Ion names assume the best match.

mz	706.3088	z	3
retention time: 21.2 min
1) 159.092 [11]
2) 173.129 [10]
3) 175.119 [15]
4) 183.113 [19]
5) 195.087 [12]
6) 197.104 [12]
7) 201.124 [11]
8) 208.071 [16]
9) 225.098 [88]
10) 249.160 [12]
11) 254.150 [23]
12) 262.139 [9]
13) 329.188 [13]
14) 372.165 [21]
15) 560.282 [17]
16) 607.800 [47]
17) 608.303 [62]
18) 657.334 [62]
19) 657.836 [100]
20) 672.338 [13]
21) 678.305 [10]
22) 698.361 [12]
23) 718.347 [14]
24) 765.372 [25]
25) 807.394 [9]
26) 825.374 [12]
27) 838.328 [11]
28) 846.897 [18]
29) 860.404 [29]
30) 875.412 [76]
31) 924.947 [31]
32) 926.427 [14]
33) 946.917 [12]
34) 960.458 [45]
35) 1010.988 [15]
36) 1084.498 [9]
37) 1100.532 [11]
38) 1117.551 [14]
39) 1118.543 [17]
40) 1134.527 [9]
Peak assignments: 262.139 (y2 +DK), 838.328 (y7), 946.917 (y15^2), 225.098 (b2 +SH), 372.165 (b3 +F), 197.104 (a2), 159.092 (imm(W))
Candidate: SHFQSLQQHWDANEM[Oxidation]DK (90%)
Modifications: oxidation on M15
Formula: C90H129N27O31S
Explained intensity: 17%
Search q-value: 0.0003
Observed mass: 2115.905 Da
Order taken from the database: S1-H2, Q4-W10, D11-M15, D16-K17

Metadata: The protease used was trypsin. The instrument was Q Exactive.